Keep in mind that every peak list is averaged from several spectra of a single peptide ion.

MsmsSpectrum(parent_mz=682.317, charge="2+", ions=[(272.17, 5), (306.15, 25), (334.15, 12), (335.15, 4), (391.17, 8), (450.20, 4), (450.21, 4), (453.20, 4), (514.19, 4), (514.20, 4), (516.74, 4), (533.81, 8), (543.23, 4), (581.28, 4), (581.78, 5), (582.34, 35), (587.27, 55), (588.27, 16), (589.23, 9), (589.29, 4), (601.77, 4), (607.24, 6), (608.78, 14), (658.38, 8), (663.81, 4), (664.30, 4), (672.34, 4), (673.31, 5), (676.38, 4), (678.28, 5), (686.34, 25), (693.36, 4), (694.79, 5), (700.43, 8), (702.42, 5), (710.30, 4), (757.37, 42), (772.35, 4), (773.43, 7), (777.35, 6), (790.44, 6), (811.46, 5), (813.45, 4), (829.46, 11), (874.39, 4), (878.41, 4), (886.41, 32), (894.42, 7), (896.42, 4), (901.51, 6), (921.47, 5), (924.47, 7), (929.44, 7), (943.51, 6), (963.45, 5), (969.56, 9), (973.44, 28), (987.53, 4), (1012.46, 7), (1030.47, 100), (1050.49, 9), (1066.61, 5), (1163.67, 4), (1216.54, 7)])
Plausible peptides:
1) FWGSEAVGEEPR - 99%
Modifications: none
Calculated mass: 1362.6204 Da
Share of listed intensity explained: 60%
Cleavages seen: 8 of 11
Residues the ladder does not order: G8-E10, P11-R12
Annotated peaks: 272.17 (y2 +PR), 587.27 (y5 +GEE), 686.34 (y6 +V), 757.37 (y7 +A), 886.41 (y8 +E), 973.44 (y9 +S), 1030.47 (y10 +G), 1216.54 (y11 +W), 608.78 (y11++), 334.15 (b2 +FW), 391.17 (b3 +G), 607.24 (b5 +SE), 678.28 (b6 +A), 777.35 (b7 +V), 1012.46 (y10-H2O), 589.23 (b5-H2O), 306.15 (a2), 673.31 (precursor-H2O++), 588.27 (y5 iso1)

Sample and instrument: The sample is from Zea mays. Peptide fragmentation: CID.